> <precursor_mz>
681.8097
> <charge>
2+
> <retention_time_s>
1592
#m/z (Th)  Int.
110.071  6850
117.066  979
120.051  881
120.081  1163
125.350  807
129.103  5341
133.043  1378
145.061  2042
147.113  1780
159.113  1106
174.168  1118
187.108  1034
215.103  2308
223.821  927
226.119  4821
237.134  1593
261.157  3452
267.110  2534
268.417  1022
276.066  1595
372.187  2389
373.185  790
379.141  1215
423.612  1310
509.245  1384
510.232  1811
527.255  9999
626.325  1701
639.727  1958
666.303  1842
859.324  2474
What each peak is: {"y1": 147.113, "y2": 261.157, "y4": 527.255, "y5": 626.325, "b2": 145.061, "y1-H2O": 129.103, "y3-H2O": 372.187, "y4-H2O": 509.245, "y4-NH3": 510.232, "b3-H2O": 226.119, "a2": 117.066, "int(SV-CO)": 159.113, "int(SV)": 187.108, "int(VD)": 215.103, "int(VH)": 237.134, "int(HE)": 267.110, "int(DC[+57.0215])": 276.066, "int(C[+57.0215]FA)": 379.141, "immonium H": 110.071, "immonium F": 120.081, "immonium C(cam)": 133.043}
ID: GSVDC[+57.0215]FAVHENK
ID confidence: 90%
Alternatives: n/a
Mods: carbamidomethylation on C5
Molecular formula: C57H87N17O20S
Intensity explained: 81%
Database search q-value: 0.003
Precursor neutral mass: 1361.605 Da
Order not fixed by the main ion series: G1-S2, V3-A7, H9-E10

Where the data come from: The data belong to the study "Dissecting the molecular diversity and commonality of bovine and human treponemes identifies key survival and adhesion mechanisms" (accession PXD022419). Conditions of this sample: organism: Treponema pedis; material: cell pellet. Enzymatic digestion was performed using trypsin. Note that the instrument was Q Exactive.